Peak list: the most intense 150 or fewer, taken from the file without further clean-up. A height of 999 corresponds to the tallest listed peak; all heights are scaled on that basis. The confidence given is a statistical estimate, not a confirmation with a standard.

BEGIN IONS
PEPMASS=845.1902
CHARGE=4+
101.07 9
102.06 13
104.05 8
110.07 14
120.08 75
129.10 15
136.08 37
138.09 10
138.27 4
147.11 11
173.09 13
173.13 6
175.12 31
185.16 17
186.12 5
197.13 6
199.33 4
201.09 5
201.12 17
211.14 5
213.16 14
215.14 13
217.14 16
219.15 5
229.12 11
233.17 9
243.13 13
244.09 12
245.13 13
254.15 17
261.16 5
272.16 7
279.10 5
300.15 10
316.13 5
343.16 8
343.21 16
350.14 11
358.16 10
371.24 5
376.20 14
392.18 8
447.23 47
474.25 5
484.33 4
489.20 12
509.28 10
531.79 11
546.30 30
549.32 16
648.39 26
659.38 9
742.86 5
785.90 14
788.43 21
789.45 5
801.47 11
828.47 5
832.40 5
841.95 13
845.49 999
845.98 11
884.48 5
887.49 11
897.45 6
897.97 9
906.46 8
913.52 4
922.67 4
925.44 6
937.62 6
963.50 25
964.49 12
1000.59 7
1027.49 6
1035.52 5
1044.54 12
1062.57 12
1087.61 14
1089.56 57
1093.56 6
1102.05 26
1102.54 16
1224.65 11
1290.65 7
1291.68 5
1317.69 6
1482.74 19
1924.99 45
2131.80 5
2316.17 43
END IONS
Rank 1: IAHNIVSNNVLDYLELSEEHSLVEIVANSR, very strong
Modified residues: none
Molecular formula: C147H237N41O50
Calculated mass: 3376.7263 Da
Mass error: +1.6 ppm
Explained intensity: 29%
Taxon: Bacillus subtilis
Residues whose order the peaks leave open: I1-I5, S7-N9, L16-S17, N28-S29
Fragment ions: 175.12 [y(1)], 376.20 [y(3)], 447.23 [y(4)], 546.30 [y(5)], 659.38 [y(6)], 788.43 [y(7)], 887.49 [y(8)], 1000.59 [y(9)], 1087.61 [y(10)], 1224.65 [y(11)], 1482.74 [y(13)], 841.95 [y(15)++], 906.46 [y(16)++], 1924.99 [y(17)], 1044.54 [y(18)++], 1102.05 [y(19)++], 2316.17 [y(20)], 549.32 [b(5)], 648.39 [b(6)], 963.50 [b(9)], 1062.57 [b(10)], 531.79 [b(10)++], 897.45 [y(16)-H2O++], 1035.52 [y(18)-H2O++], 173.13 [int LS-CO], 185.16 [int IV-CO], 201.12 [int LS], 213.16 [int IV], 215.14 [int LE-CO], 229.12 [int LD], 243.13 [int LE], 316.13 [int SNN], 392.18 [int LDY], 102.06 [imm. E], 110.07 [imm. H], 136.08 [imm. Y]

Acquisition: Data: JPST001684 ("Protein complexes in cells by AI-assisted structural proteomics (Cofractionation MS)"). The specimen is from Bacillus subtilis subsp. subtilis str. 168. Experimental condition: strain: 168. The digesting enzyme was trypsin. The instrument was Q Exactive.